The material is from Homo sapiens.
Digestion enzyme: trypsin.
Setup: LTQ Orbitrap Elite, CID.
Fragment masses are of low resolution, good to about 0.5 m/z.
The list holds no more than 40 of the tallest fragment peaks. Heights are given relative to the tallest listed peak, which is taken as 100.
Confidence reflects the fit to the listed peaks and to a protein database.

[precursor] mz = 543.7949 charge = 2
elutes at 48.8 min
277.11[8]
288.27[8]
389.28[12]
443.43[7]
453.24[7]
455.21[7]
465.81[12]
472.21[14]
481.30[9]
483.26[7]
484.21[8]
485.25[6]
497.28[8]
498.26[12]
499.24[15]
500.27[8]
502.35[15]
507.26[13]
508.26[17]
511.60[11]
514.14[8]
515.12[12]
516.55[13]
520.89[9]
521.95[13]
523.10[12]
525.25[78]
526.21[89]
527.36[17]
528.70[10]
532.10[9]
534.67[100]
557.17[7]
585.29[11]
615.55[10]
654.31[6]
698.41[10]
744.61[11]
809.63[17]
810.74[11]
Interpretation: [Formyl]-QWELLLEK - 0.90
Modified residues: formylation on the N-terminus; Molecular formula: C51H79N11O15; Calculated mass: 1085.5757 Da; Explained intensity: 32%; Backbone bonds with an ion: 5 of 7
Ion assignments:
y3	389.28
b3-NH3	455.21
y7 2+	465.81
b3	472.21
y4-H2O	484.21
y4	502.35
precursor-H2O 2+	534.67
b4	585.29
y5	615.55
b5	698.41
y6	744.61